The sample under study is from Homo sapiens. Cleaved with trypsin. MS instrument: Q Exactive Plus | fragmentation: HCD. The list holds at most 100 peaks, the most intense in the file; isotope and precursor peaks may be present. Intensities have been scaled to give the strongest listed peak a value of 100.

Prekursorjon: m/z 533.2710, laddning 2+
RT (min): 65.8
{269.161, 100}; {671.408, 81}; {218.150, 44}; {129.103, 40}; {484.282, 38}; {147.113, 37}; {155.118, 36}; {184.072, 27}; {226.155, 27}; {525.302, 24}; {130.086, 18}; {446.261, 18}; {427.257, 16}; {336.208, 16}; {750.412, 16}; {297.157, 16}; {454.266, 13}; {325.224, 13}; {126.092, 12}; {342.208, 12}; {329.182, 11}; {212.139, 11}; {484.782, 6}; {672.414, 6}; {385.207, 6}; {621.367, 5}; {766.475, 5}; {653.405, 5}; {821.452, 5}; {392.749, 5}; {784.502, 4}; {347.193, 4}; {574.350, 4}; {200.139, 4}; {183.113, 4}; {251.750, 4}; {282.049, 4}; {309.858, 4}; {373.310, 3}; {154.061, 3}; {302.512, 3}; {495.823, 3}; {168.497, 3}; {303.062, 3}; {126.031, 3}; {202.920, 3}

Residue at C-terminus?
K = lysine.

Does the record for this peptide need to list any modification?
Yes, report phosphorylation on S3.

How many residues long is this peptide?
Residues: 10.

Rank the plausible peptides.
GGS(+79.97)LPKVEAK
Reliability: 99%

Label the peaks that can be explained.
{"129.103": "y1-18", "130.086": "y1-17", "147.113": "y1", "184.072": "b3-98", "200.139": "y2-18", "218.150": "y2", "226.155": "internal-PK", "282.049": "b3", "297.157": "b4-98", "325.224": "internal-PKV", "329.182": "y3-18", "336.208": "y6(2+)", "347.193": "y3", "392.749": "y7(2+)", "427.257": "y8-98(2+)", "446.261": "y4", "454.266": "internal-PKVE", "484.282": "precursor-98(2+)", "484.782": "precursor-98(2+) 13C", "525.302": "internal-PKVEA", "621.367": "b7-98", "653.405": "y6-18", "671.408": "y6", "672.414": "y6 13C", "750.412": "b8-98", "766.475": "y7-18", "821.452": "b9-98"}

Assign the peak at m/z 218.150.
m/z 218.150, ion y2, the last 2 residues (AK), charge 1+.

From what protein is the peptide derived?
Nucleophosmin (NPM1, P06748), residues 258 to 267.

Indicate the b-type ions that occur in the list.
b3.

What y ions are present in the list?
y1, y2, y3, y4, y6 and y7.